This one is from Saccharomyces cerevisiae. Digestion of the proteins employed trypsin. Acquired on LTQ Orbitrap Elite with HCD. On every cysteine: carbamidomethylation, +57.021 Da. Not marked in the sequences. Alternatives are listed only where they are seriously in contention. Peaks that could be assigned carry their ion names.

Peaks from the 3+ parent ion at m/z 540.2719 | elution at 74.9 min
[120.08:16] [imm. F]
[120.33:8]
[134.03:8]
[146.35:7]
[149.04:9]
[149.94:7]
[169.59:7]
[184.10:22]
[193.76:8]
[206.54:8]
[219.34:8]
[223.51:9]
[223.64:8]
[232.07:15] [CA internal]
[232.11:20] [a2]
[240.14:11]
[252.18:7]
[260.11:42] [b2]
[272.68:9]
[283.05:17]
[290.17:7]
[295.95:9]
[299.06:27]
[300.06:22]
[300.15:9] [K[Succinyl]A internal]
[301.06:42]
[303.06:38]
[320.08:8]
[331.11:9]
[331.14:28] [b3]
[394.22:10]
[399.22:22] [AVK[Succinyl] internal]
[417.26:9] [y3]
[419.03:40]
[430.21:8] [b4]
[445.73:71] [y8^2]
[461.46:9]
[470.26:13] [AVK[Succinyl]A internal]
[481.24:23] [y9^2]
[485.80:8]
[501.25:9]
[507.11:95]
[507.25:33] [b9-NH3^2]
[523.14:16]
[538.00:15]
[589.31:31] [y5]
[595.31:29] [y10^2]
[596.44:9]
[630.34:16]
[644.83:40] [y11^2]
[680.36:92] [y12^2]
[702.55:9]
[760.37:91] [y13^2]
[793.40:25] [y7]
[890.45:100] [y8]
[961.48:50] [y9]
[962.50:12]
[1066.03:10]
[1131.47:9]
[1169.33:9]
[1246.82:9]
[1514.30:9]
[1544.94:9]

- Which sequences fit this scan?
  VCAVK[Succinyl]APGFGDNRK
Chance of being right: 99%